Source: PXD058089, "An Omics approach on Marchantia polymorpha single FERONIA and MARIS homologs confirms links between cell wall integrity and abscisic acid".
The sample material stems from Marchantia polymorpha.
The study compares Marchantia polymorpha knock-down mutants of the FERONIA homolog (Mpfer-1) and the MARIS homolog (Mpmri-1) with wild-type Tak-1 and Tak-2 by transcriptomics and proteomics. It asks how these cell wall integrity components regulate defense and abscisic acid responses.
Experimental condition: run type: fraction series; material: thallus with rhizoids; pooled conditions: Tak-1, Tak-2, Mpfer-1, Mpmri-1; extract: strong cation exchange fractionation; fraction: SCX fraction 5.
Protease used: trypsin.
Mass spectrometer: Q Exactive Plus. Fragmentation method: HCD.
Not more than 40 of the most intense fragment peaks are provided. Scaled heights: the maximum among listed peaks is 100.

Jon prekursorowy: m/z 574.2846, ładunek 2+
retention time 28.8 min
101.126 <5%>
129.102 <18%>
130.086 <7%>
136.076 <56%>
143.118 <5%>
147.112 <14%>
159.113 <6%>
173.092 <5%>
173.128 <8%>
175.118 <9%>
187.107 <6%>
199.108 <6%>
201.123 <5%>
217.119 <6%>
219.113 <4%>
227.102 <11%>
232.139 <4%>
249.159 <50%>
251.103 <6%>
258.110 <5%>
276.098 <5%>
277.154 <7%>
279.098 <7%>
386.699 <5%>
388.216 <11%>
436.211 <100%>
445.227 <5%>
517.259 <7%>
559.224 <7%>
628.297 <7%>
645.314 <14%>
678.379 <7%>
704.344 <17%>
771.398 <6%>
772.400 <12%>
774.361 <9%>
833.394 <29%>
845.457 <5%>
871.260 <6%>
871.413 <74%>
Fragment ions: 147.112 y1 +K; 388.216 y4 +GPS; 517.259 y5 +E; 645.314 y6 +Q; 774.361 y7 +E; 871.413 y8 +P; 436.211 y8²⁺; 277.154 b2 +LY; 129.102 y1-H2O; 130.086 y1-NH3; 217.119 y2-NH3; 628.297 y6-NH3; 249.159 a2; 199.108 internal PE-CO; 227.102 internal PE; 258.110 internal EQ; 136.076 immonium Y
Interpretation: LYPEQEGPSK (0.99)
Formula: C51H78N12O18
Calculated monoisotopic mass: 1146.5557 Da
Error: -0.9 ppm
Backbone bonds with an ion: 6 of 9
Source protein: ABC transporter domain-containing protein (AXG93_4343s1270, A0A176VU79)
Precursor neutral mass: 1146.555 Da